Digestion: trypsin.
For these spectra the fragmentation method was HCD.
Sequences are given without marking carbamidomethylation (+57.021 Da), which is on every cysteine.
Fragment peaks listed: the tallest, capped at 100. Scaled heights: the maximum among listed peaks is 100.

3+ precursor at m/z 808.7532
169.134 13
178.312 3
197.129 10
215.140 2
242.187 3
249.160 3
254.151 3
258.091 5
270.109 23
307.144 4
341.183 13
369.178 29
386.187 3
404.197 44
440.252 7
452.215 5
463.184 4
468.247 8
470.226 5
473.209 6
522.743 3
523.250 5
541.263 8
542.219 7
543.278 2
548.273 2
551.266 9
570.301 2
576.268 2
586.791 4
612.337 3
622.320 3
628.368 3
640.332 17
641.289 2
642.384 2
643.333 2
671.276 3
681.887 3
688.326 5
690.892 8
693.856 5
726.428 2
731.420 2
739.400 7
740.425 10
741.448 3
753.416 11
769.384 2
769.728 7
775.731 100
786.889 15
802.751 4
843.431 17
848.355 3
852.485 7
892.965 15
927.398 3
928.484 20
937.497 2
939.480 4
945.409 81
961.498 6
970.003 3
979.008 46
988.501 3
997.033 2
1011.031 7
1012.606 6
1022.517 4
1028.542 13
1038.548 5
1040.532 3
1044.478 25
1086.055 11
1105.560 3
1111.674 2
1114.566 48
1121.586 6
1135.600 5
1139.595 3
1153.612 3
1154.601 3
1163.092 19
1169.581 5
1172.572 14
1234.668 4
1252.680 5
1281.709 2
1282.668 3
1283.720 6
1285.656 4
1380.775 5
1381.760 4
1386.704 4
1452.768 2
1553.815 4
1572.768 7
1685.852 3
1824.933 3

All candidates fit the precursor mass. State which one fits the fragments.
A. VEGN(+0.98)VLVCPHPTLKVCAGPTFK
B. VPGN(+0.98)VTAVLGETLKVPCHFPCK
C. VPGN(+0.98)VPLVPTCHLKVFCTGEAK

It's B: VPGN(+0.98)VTAVLGETLKVPCHFPCK. Count the b and y ions that match: 1 for A, 41 for B and 11 for C.

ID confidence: very high, 99%
Explained peaks:
169.134 a2
197.129 b2
215.140 TL internal
242.187 LK internal
254.151 b3
258.091 PC internal
270.109 PGN(+0.98) internal
307.144 y2
341.183 a4
369.178 b4
386.187 y3-18
404.197 y3
440.252 a5
468.247 b5
470.226 PGN(+0.98)VT internal
473.209 y7(2+)
522.743 y8(2+)
541.263 PGN(+0.98)VTA internal
542.219 PCHF internal
551.266 y4
586.791 y9(2+)
612.337 a7
622.320 b7-18
640.332 b7
643.333 y10(2+)
681.887 b14-18(2+)
688.326 y5
690.892 b14(2+)
693.856 y11(2+)
731.420 b15-18(2+)
739.400 b8
740.425 b15(2+)
775.731 y21(3+)
786.889 y13(2+)
802.751 p-18(3+)
843.431 y14(2+)
848.355 y6
852.485 b9
892.965 y15(2+)
928.484 y16(2+)
937.497 b18(2+)
945.409 y7
970.003 y17-18(2+)
979.008 y17(2+)
1011.031 b19(2+)
1028.542 y18(2+)
1038.548 b11
1044.478 y8
1086.055 y19(2+)
1105.560 y20-18(2+)
1114.566 y20(2+)
1121.586 b12-18
1139.595 b12
1163.092 y21(2+)
1172.572 y9
1234.668 b13-18
1252.680 b13
1285.656 y10
1380.775 b14
1386.704 y11
1572.768 y13
1685.852 y14